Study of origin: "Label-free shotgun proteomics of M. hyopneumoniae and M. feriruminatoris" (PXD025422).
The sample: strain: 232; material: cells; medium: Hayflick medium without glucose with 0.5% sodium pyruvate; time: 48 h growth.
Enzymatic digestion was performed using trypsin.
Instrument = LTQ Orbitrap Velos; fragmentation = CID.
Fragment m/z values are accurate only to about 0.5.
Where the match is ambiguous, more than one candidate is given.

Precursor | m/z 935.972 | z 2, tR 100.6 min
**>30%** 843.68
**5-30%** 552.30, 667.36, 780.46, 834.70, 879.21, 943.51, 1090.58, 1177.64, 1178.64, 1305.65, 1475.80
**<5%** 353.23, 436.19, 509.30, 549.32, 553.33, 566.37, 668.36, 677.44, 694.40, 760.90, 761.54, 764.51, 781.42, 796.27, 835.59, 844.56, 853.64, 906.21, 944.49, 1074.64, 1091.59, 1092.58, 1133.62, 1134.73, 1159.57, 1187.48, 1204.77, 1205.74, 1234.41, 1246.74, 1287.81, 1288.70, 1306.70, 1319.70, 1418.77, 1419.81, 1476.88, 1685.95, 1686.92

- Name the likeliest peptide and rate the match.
  NAPLGLQSFYLDTERF, 0.99

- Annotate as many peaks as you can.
  b6-NH3 = 549.32; y4 = 552.30; y4 isotope = 553.33; b6 = 566.37; y5 = 667.36; y5 isotope = 668.36; b7-NH3 = 677.44; b7 = 694.40; y6 = 780.46; y14-H2O++ = 834.70; y14++ = 843.68; b15++ = 853.64; y15++ = 879.21; y7 = 943.51; y7 isotope = 944.49; y8 = 1090.58; b10 = 1091.59; b10 isotope = 1092.58; y9-H2O = 1159.57; y9 = 1177.64; y9 isotope = 1178.64; y10-NH3 = 1288.70; y10 = 1305.65; y10 isotope = 1306.70; b12 = 1319.70; y11 = 1418.77; y11 isotope = 1419.81; y12 = 1475.80; y12 isotope = 1476.88; y14 = 1685.95; y14 isotope = 1686.92